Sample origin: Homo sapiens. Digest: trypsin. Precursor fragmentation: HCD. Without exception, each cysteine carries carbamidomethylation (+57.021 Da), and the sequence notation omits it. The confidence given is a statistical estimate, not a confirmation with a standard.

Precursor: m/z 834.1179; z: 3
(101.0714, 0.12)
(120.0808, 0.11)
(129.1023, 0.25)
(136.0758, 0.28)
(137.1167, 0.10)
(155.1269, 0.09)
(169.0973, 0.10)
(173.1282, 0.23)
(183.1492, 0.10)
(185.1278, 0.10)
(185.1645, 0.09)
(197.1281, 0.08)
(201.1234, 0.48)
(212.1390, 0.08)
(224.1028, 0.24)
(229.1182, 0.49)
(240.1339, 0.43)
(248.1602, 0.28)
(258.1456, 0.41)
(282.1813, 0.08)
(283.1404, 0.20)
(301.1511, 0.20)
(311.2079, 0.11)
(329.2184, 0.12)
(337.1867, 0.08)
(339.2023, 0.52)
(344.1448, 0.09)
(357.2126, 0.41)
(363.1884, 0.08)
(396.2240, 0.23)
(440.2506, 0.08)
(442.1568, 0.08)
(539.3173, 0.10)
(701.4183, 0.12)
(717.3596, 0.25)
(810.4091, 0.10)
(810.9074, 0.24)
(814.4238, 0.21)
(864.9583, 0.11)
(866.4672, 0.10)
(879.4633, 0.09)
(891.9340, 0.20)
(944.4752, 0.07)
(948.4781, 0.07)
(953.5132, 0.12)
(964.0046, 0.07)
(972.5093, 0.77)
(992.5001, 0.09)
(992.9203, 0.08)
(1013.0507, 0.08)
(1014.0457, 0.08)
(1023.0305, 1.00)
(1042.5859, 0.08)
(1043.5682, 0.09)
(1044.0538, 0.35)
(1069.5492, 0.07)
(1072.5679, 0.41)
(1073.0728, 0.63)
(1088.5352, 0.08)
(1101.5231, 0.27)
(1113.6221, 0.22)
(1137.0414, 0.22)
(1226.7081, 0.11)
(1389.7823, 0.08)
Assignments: imm(Q) = 101.07, a2 = 129.10, imm(Y) = 136.08, internal TV-CO = 173.13, internal IA = 185.13, internal VP = 197.13, internal TV = 201.12, internal DI = 229.12, b3-H2O = 240.13, y2 = 248.16, b3 = 258.15, a4 = 329.22, b4-H2O = 339.20, b4 = 357.21, y3 = 363.19, internal PDND = 442.16, b6-H2O = 539.32, y6 = 701.42, y16++ = 866.47, y18-NH3++ = 964.00, y18++ = 972.51, y19++ = 1023.03, y10 = 1042.59, y20++ = 1072.57, y20++ M+1 = 1073.07, y11 = 1113.62, y12 = 1226.71, y13 = 1389.78
Interpretation: VGTVVTPDNDIYIAGGQVPLKN(+0.98)TK
Match confidence: secure
Modified residues: deamidation on N22
Elemental formula: C111H182N28O37
Calculated monoisotopic mass: 2499.3221 Da
Matched intensity: 62%
Bonds covered: 12 of 23
Taxon: Homo sapiens